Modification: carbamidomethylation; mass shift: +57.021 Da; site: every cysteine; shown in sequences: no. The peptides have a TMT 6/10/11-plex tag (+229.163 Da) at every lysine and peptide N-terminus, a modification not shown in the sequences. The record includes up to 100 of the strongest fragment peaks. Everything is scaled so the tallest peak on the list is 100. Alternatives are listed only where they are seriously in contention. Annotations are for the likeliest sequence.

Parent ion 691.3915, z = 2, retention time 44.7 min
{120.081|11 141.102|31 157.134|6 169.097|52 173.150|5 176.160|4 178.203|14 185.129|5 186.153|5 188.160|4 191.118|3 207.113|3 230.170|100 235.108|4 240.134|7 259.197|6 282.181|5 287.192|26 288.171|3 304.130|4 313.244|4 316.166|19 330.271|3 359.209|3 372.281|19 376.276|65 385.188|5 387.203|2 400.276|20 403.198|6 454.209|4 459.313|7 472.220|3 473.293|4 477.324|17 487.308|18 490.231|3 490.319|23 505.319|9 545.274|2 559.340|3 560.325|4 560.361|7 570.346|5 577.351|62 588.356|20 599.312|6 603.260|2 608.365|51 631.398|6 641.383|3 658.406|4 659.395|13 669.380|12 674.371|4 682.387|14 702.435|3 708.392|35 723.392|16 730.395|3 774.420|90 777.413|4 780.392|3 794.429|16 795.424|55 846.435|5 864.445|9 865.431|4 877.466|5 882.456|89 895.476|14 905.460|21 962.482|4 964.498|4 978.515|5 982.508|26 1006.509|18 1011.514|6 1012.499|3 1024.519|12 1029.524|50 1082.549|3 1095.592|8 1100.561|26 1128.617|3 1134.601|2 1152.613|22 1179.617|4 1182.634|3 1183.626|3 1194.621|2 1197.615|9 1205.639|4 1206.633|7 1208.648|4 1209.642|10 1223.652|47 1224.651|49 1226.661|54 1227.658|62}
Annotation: 376.28 = y1, 477.32 = y2, 608.37 = y3, 723.39 = y4, 794.43 = y5, 895.48 = y6, 982.51 = y7, 1095.59 = y8, 287.19 = b1, 400.28 = b2, 487.31 = b3, 588.36 = b4, 659.40 = b5, 774.42 = b6, 905.46 = b7, 1006.51 = b8, 877.47 = y6-18, 964.50 = y7-18, 570.35 = b4-18, 641.38 = b5-18, 259.20 = a1, 372.28 = a2, 459.31 = a3, 560.36 = a4, 631.40 = a5, 978.52 = a8, 682.39 = p-18^2+, 230.17 = intact tag
Likeliest peptide: GLSTADMTK
Estimated probability: 99%
Modified residues: only the fixed ones; Calculated monoisotopic mass: 1380.7688 Da; Mass error: -0.3 ppm; Share of listed intensity explained: 39%; Bonds covered: 8 of 8; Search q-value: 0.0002; Protein: Cytosol aminopeptidase (Lap3, Q9CPY7); Protein positions: 26-34; Taxon: Mus musculus

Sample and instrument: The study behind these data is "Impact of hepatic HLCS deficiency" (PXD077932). The biological source of the sample is Mus musculus. Conditions of this sample: run type: fraction series; material: liver; genotype: Hlcs floxed; time: 24 h fasted; tmt mix: eGFP-injected control and iCre-injected Hlcs liver knockout; fraction: 5. Proteins were proteolysed with trypsin. Mass spectrometer: Orbitrap Fusion Lumos. Fragmentation method: HCD.